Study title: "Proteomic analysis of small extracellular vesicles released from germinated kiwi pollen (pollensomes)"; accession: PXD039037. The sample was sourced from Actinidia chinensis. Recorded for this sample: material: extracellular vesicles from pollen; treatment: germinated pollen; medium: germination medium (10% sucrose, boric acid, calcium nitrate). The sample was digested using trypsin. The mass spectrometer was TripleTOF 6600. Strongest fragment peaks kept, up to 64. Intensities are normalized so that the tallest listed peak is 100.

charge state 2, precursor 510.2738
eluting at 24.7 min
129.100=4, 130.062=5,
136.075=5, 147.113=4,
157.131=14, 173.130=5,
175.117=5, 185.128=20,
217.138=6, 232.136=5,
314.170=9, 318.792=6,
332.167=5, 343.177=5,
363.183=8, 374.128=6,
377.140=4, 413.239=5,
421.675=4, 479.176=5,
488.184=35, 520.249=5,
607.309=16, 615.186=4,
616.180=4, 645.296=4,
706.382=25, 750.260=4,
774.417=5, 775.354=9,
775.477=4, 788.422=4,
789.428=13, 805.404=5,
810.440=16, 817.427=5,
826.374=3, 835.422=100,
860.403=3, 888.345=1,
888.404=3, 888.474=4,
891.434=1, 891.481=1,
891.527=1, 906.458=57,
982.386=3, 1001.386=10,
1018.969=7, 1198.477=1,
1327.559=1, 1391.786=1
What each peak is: 147.113 -> y1 +K; 363.183 -> y3 +SE; 607.309 -> y5 +MI; 706.382 -> y6 +V; 835.422 -> y7 +E; 906.458 -> y8 +A; 185.128 -> b2 +IA; 314.170 -> b3 +E; 413.239 -> b4 +V; 157.131 -> a2
Rank 1: IAEVMISEK
Match confidence: 99%
Modifications: none | Calculated mass: 1018.5369 Da | Precursor error: -3.8 ppm | Share of listed intensity explained: 54% | Backbone bonds with an ion: 6 of 8